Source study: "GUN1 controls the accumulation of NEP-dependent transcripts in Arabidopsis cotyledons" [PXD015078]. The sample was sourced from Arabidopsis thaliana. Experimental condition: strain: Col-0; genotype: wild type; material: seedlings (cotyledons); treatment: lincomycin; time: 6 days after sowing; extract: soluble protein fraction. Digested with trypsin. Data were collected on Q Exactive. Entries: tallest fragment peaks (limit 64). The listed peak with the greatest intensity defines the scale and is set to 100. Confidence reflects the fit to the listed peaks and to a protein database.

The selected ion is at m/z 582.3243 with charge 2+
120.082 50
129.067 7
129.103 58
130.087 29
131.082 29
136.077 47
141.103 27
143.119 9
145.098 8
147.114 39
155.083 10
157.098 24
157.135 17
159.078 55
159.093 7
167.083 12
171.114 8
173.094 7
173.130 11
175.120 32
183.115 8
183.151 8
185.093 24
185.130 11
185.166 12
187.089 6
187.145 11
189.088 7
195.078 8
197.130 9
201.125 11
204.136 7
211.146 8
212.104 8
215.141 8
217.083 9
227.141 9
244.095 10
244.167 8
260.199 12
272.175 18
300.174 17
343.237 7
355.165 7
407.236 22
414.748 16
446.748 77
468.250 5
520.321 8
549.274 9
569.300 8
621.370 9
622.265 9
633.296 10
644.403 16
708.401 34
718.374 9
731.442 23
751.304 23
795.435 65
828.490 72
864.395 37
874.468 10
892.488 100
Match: SALPSSTIM[Oxidation]IK (prob. 99%)
PTMs: oxidation on M9 | Chemical formula: C50H90N12O17S | Error: +6.3 ppm | Cleavages seen: 9 of 10 | Protein match: ATP-dependent Clp protease proteolytic subunit-related protein 4, chloroplastic (CLPR4, Q8LB10) | Protein positions: 207-217
Peaks accounted for:
892.488 → y8
446.748 → y8(2+)
828.490 → y8-CH4SO
795.435 → y7
129.103 → y1-H2O
159.078 → b2
147.114 → y1
708.401 → y6
131.082 → a2
130.087 → y1-NH3
407.236 → y3
644.403 → y6-CH4SO
414.748 → y8-CH4SO(2+)
260.199 → y2
633.296 → internal PSSTIM[Oxidation]
621.370 → y5
244.167 → a3
520.321 → y4
343.237 → y3-CH4SO